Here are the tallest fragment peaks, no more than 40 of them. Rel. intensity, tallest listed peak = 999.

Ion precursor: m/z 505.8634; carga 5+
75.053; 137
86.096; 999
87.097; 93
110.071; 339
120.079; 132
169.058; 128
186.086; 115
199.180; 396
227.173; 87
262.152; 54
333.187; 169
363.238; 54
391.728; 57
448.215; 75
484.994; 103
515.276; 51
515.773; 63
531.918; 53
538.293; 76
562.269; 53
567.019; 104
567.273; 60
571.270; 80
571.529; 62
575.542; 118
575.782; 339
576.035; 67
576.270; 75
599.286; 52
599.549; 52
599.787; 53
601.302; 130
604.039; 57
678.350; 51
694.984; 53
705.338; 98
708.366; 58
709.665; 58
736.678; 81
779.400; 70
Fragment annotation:
262.152 → y2 +SR
333.187 → y3 +A
448.215 → y4 +D
708.366 → y6 +FI
779.400 → y7 +A
515.276 → y9^2 +IH
601.302 → y11^2 +GD
705.338 → y18^3
227.173 → b2 +LI
199.180 → a2
186.086 → GQ internal
86.096 → L/I immonium
110.071 → H immonium
120.079 → F immonium
87.097 → L/I immonium iso1
515.773 → y9^2 iso1
Matches:
* LIGQFNYHHTIGDIHAFIDASR (prob. 90%)
Modified residues: none; Chemical formula: C115H169N33O32; Monoisotopic mass: 2524.2611 Da; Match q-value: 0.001; Residues the ladder does not order: G3-Q4, F5-I11, G12-D13, I14-H15, F17-I18, S21-R22

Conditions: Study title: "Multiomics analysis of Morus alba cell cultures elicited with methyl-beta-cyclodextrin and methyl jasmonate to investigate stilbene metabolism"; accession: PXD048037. The origin of the sample is Morus alba. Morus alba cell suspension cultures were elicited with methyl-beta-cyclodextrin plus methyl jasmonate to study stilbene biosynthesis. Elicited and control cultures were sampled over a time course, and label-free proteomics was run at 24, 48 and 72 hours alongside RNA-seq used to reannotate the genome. Conditions of this sample: material: suspension culture cells; extract: total protein, phenol extraction, tryptic digest. Digestion was done with trypsin. Precursors were fragmented using CID; instrument: 6550 iFunnel Q-TOF LC/MS.